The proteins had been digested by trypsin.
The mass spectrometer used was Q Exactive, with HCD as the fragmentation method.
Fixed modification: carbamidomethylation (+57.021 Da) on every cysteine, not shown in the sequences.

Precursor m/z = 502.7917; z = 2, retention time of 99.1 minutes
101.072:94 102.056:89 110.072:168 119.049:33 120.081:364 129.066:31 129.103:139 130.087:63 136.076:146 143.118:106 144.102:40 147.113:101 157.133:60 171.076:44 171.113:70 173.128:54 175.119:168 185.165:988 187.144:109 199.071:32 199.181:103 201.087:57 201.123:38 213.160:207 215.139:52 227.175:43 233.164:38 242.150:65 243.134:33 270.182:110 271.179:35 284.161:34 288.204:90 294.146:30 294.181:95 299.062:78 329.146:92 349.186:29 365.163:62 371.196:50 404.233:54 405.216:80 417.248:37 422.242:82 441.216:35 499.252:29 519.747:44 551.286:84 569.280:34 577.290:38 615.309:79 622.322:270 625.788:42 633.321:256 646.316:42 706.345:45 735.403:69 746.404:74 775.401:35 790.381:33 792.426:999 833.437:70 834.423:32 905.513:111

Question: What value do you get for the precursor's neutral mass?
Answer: From (m/z − 1.00728) × 2 we get 1003.569 Da.

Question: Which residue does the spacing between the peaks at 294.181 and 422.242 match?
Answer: A gap of 128.061 fits glutamine (Q), residue mass 128.059.

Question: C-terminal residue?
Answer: Lysine (K)

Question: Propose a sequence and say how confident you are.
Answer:
- VIGIAEQFK (prob. 99%)

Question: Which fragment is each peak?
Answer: 101.072 immonium Q; 102.056 immonium E; 120.081 immonium F; 129.103 y(1)-H2O; 130.087 y(1)-NH3; 143.118 int. IG-CO; 147.113 y(1); 171.113 int. IG; 185.165 a(2); 201.087 int. AE; 213.160 b(2); 242.150 int. GIA; 270.182 b(3); 294.181 y(2); 329.146 int. AEQ; 371.196 int. GIAE; 404.233 y(3)-H2O; 405.216 y(3)-NH3; 422.242 y(3); 551.286 y(4); 622.322 y(5); 735.403 y(6); 775.401 y(7)-NH3; 792.426 y(7); 905.513 y(8)

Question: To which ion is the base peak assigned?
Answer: At m/z 792.426 the ion is y(7), which denotes the last 7 residues (GIAEQFK), charge 1+.

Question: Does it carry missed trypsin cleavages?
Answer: None.